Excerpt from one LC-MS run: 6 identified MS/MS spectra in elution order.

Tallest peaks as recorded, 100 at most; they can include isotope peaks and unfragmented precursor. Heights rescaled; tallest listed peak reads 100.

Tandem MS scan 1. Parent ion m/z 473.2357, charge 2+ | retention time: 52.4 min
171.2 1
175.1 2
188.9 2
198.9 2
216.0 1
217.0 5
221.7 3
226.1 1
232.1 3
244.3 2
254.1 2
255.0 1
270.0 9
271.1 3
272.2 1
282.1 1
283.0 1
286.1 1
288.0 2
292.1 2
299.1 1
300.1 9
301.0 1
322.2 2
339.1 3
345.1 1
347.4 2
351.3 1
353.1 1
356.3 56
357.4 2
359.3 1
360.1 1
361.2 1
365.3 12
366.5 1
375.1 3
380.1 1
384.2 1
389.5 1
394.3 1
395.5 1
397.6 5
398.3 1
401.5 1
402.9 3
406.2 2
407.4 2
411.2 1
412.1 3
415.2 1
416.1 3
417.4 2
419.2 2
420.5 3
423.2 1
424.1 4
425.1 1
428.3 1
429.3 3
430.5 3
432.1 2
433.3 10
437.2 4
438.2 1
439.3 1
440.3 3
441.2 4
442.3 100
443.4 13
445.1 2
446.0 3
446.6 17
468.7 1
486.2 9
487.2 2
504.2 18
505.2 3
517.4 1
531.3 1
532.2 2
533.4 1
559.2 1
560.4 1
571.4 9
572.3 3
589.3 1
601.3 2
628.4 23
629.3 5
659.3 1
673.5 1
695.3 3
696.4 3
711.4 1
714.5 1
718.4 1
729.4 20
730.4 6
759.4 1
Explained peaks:
* 175.1 = y1 +R
* 232.1 = y2 +G
* 442.3 = y4 +PL
* 221.7 = y4++
* 571.4 = y5 +E
* 628.4 = y6 +G
* 729.4 = y7 +T
* 365.3 = y7++
* 375.1 = b4
* 504.2 = b5 +E
* 356.3 = y7-H2O++
* 300.1 = b3-H2O
* 486.2 = b5-H2O
* 443.4 = y4 isotope
* 487.2 = b5-H2O isotope
* 505.2 = b5 isotope
* 572.3 = y5 isotope
* 629.3 = y6 isotope
* 730.4 = y7 isotope
Sequence: DTTGEPLGR
Match confidence: 99%
Modifications: none; Formula: C38H64N12O16; Calculated mass: 944.4563 Da; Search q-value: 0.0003

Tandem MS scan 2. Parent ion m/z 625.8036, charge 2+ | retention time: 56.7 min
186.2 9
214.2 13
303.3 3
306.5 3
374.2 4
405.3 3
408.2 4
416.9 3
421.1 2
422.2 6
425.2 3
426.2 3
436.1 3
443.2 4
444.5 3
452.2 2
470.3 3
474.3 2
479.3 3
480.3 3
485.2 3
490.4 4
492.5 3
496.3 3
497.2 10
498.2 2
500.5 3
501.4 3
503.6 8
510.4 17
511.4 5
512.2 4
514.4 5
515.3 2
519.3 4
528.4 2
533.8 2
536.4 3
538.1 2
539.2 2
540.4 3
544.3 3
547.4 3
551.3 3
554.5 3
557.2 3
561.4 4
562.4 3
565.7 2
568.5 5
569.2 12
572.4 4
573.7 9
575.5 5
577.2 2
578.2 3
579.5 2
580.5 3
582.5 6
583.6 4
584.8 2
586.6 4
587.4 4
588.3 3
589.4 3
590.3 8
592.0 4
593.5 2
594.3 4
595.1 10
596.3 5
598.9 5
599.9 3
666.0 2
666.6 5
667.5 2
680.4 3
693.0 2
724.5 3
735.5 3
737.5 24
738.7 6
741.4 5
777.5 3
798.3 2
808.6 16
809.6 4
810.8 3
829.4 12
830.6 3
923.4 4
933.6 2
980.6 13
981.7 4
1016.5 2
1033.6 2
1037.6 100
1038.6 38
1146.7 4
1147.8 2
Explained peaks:
* 510.4 = y4
* 680.4 = y6 +AV
* 737.5 = y7 +G
* 808.6 = y8 +A
* 980.6 = y10 +GD
* 1037.6 = y11 +G
* 569.2 = y12++ +V
* 214.2 = b2 +NV
* 443.2 = b5 +GGD
* 514.4 = b6 +A
* 741.4 = b9 +GAV
* 1033.6 = b11 +YE
* 425.2 = b5-H2O
* 426.2 = b5-NH3
* 496.3 = b6-H2O
* 497.2 = b6-NH3
* 186.2 = a2
* 498.2 = b6-NH3 isotope
* 511.4 = y4 isotope
* 738.7 = y7 isotope
* 809.6 = y8 isotope
* 981.7 = y10 isotope
* 1038.6 = y11 isotope
Sequence: NVGGDAGAVYEAK
Match confidence: 99%
Modifications: none; Formula: C53H83N15O20; Calculated mass: 1249.5939 Da; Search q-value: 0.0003; Protein match: Subtilisin-like protease (A0A3B6NTD5)

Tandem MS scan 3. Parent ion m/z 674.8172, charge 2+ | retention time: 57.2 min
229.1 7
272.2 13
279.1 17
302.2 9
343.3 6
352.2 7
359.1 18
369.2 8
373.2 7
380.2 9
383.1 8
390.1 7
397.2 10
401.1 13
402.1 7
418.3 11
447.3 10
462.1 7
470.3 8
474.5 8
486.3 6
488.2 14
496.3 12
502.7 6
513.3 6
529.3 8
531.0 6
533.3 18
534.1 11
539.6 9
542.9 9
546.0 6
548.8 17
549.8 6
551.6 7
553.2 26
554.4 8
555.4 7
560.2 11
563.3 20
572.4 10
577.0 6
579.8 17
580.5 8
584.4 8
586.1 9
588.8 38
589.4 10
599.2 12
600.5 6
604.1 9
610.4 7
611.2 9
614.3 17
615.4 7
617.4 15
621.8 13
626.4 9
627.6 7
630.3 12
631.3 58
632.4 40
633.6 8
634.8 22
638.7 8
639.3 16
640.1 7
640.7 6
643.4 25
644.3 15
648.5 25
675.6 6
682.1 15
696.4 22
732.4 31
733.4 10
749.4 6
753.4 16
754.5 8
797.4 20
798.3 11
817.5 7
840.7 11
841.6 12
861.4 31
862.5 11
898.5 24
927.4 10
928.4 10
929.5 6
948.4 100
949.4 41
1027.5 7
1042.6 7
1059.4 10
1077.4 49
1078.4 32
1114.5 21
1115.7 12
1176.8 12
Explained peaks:
* 732.4 = y6
* 861.4 = y7 +E
* 948.4 = y8 +S
* 1077.4 = y9 +E
* 588.8 = y10++ +V
* 272.2 = b3 +TAV
* 401.1 = b4 +E
* 229.1 = y2-NH3
* 1059.4 = y9-H2O
* 599.2 = b6-H2O
* 373.2 = a4
* 488.2 = b5 or y4
* 733.4 = y6 isotope
* 862.5 = y7 isotope
* 949.4 = y8 isotope
* 1078.4 = y9 isotope
Sequence: TAVESEDEELAR
Match confidence: 99%
Modifications: none; Formula: C54H89N15O25; Calculated mass: 1347.6154 Da; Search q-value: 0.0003

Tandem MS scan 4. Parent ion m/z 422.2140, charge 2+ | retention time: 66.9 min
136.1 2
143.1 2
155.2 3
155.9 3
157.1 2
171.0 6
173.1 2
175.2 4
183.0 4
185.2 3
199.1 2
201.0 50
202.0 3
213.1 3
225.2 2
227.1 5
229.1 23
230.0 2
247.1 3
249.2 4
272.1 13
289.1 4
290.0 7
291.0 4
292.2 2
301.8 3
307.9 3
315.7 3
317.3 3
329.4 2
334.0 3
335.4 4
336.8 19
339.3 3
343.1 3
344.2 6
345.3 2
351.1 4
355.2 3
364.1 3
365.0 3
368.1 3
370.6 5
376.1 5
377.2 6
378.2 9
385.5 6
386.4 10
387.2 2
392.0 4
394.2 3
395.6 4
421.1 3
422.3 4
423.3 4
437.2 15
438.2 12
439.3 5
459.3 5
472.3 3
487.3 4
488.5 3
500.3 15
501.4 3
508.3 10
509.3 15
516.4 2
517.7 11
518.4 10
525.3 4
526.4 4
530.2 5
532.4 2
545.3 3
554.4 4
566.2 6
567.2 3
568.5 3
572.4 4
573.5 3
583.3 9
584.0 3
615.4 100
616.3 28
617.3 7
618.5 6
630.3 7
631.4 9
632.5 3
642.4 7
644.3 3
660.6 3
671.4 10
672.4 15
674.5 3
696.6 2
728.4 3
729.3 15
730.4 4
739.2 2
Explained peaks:
* 175.2 = y1 +R
* 272.1 = y2 +P
* 500.3 = y4 +DL
* 615.4 = y5 +D
* 229.1 = b2 +DI
* 344.2 = b3 +D
* 201.0 = a2
* 501.4 = y4 isotope
* 616.3 = y5 isotope
Sequence: DIDDLPR
Match confidence: 99%
Modifications: none; Formula: C35H58N10O14; Calculated mass: 842.4134 Da; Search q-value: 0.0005

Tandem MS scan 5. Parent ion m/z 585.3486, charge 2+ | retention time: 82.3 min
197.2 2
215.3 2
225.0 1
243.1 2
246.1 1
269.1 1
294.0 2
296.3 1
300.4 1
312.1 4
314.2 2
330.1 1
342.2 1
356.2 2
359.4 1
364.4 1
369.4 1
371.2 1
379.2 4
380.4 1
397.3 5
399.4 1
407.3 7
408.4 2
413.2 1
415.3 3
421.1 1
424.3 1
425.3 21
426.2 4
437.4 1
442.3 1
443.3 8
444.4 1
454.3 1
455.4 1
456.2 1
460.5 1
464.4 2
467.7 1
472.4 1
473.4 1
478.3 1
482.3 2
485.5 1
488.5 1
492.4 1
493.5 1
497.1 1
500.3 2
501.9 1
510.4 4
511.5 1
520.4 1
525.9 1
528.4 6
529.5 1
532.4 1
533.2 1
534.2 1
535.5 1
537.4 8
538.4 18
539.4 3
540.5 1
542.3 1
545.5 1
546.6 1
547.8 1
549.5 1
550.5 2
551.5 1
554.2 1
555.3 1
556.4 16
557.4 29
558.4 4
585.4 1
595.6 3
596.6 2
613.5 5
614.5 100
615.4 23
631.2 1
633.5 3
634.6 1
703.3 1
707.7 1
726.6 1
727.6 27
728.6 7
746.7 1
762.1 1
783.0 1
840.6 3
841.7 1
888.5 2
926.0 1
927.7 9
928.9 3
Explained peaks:
* 557.4 = y5
* 614.5 = y6 +G
* 727.6 = y7 +L
* 840.6 = y8 +L
* 927.7 = y9 +S
* 464.4 = y9++
* 443.3 = b4
* 556.4 = b5 +L
* 613.5 = b6 +G
* 425.3 = b4-H2O
* 538.4 = b5-H2O
* 595.6 = b6-H2O
* 215.3 = a2
* 415.3 = a4
* 528.4 = a5
* 426.2 = b4-H2O isotope
* 444.4 = b4 isotope
* 558.4 = y5 isotope
* 596.6 = b6-H2O isotope
* 615.4 = y6 isotope
* 728.6 = y7 isotope
* 841.7 = y8 isotope
* 928.9 = y9 isotope
Sequence: EISLLGPTIAR
Match confidence: 99%
Modifications: none; Formula: C52H92N14O16; Calculated mass: 1168.6816 Da; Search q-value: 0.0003

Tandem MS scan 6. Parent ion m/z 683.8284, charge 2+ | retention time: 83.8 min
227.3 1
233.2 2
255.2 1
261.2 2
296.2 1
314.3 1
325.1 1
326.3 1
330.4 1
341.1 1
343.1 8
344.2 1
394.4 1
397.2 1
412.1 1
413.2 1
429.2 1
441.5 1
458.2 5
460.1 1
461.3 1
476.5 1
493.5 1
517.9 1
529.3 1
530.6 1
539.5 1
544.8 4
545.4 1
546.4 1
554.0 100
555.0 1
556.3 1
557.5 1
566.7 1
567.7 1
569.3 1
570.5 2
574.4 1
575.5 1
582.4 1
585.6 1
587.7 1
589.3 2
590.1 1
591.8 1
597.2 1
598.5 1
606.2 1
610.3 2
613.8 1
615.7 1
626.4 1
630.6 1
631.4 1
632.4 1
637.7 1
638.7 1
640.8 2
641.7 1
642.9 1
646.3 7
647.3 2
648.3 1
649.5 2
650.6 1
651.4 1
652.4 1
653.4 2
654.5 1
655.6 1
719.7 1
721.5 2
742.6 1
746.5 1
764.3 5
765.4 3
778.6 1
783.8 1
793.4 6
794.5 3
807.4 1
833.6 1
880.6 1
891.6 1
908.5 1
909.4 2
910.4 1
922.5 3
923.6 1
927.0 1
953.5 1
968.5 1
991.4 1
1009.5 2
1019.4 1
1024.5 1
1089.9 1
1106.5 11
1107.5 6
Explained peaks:
* 343.1 = y3 +PAR
* 458.2 = y4 +D
* 589.3 = y5 +M
* 646.3 = y6 +G
* 793.4 = y7 +F
* 922.5 = y8 +E
* 1009.5 = y9 +S
* 1106.5 = y10 +P
* 554.0 = y10++
* 610.3 = y11++ +L
* 544.8 = y10-H2O++
* 233.2 = a2
* 590.1 = y5 isotope
* 647.3 = y6 isotope
* 794.5 = y7 isotope
* 923.6 = y8 isotope
* 1107.5 = y10 isotope
Sequence: FLPSEFGMDPAR
Match confidence: 99%
Modifications: none; Formula: C62H91N15O18S; Calculated mass: 1365.6387 Da; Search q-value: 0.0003

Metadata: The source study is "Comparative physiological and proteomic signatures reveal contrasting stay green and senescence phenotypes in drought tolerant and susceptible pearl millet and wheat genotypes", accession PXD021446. Organisms in this study: Triticum aestivum and [Pennisetum] glaucum subsp. monodii. Comparative physiological and proteomic study of drought stress responses in drought-tolerant and susceptible genotypes of pearl millet (843-22B, ICTP8203) and wheat (White Fife, TRI 5630). Roots, leaves and seeds were collected from well-watered control and drought-stressed plants with four biological replicates per condition to define stay-green and senescence proteome signatures. Sample details: extract: total protein, SDS-PAGE pre-fractionated, in-gel tryptic digest. The digestion used trypsin. Instrument: LTQ Orbitrap Elite (fragmentation by CID). MS2 resolution: low (0.5 m/z tolerance).